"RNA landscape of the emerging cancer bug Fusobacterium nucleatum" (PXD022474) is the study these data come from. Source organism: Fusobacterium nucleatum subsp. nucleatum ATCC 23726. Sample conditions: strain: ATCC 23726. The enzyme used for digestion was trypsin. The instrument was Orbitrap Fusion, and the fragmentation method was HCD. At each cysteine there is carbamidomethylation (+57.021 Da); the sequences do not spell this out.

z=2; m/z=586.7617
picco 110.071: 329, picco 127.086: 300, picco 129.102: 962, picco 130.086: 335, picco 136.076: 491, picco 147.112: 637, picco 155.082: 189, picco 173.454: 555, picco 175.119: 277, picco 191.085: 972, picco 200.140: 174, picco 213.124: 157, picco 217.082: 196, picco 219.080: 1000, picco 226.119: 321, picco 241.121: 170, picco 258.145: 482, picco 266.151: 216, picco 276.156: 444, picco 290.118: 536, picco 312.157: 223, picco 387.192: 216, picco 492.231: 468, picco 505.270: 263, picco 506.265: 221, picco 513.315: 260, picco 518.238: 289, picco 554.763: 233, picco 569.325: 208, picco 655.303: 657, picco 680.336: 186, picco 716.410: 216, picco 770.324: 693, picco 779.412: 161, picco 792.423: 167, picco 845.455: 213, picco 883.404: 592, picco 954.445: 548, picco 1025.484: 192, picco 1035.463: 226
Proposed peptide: M(ox)AALDYSEEK (confidence 99%)
Mods: oxidation on M1; Calculated mass: 1171.5067 Da; Error: +1.8 ppm; Neutral mass: 1171.509 Da; Residues the ladder does not order: S7-E8
Assignments:
y1-H2O+ 129.102
y1-NH3+ 130.086
immonium Y 136.076
y1+ 147.112
b2-CH4SO+ 155.082
a2+ 191.085
int SE 217.082
b2+ 219.080
b3-CH4SO+ 226.119
y2-H2O+ 258.145
y2+ 276.156
b3+ 290.118
y3-H2O+ 387.192
y4+ 492.231
precursor-CH4SO++ 554.763
y5+ 655.303
y6+ 770.324
y7+ 883.404
y8+ 954.445
y9+ 1025.484